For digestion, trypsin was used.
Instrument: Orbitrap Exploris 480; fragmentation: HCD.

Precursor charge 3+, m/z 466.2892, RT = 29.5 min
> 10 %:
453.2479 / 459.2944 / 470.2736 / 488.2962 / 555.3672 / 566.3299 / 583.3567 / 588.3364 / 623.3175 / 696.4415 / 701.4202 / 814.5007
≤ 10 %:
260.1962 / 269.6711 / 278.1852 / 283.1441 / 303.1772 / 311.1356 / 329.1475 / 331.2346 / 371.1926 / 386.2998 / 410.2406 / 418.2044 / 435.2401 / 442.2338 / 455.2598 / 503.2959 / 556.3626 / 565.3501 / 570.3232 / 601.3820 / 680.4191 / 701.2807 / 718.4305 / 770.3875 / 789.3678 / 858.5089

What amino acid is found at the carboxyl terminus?
Lysine, written K.

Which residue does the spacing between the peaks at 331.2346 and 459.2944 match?
The spacing comes out at 128.0598. That corresponds to glutamine (Q), residue mass 128.0586.

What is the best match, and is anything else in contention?
1) KGLGNILLEQALK (99%)

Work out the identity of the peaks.
260.1962: y2, 311.1356: int. EQA-H2O, 329.1475: int. EQA, 331.2346: y3, 371.1926: int. LEQ, 442.2338: int. LEQA, 453.2479: b5-NH3, 459.2944: y4, 470.2736: b5, 565.3501: b6-H2O, 566.3299: b6-NH3, 570.3232: y5-H2O, 583.3567: b6, 588.3364: y5, 696.4415: b7, 701.4202: y6, 814.5007: y7

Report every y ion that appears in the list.
y2, y3, y4, y5, y6 and y7.

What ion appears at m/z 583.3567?
m/z 583.3567 = b6; the first 6 residues (KGLGNI), charge 1+.

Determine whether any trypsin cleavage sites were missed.
The number of missed sites is 1: after K1.